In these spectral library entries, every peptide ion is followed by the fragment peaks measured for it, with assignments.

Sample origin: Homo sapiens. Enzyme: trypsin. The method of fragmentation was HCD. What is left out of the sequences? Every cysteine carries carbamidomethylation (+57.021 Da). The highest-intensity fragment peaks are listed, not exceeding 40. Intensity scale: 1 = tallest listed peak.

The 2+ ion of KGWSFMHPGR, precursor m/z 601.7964
110.072 0.05 = imm. H
129.102 0.44
130.065 0.07
132.081 0.07
159.092 0.22 = imm. W
168.113 0.05 = b2-H2O
175.119 0.23 = y1
186.124 0.09 = b2
225.135 0.07
226.081 0.05
232.141 0.05 = y2
270.160 0.05
312.167 0.17 = y3-NH3
329.193 0.91 = y3
344.209 0.04 = a3
372.204 0.14 = b3
416.198 0.05 = y7²⁺
448.241 0.04 = y4-H2O
459.230 0.06 = b4
466.252 0.46 = y4
491.722 0.04
500.726 0.06 = y8-NH3²⁺
509.242 0.22 = y8²⁺
528.260 0.06
537.751 0.16 = y9²⁺
564.232 0.04
592.794 0.25 = precursor-H2O²⁺
593.291 0.36 = precursor-H2O²⁺ 13C
594.287 0.04
597.292 0.44 = y5
737.341 0.05 = b6
744.359 0.44 = y6
813.384 0.04 = y7-H2O
831.393 1.00 = y7
846.409 0.08 = a7
874.403 0.29 = b7
1017.471 0.35 = y8
1057.473 0.06 = y9-NH3
1074.493 1.00 = y9
1076.505 0.19
Conf.: secure, 99%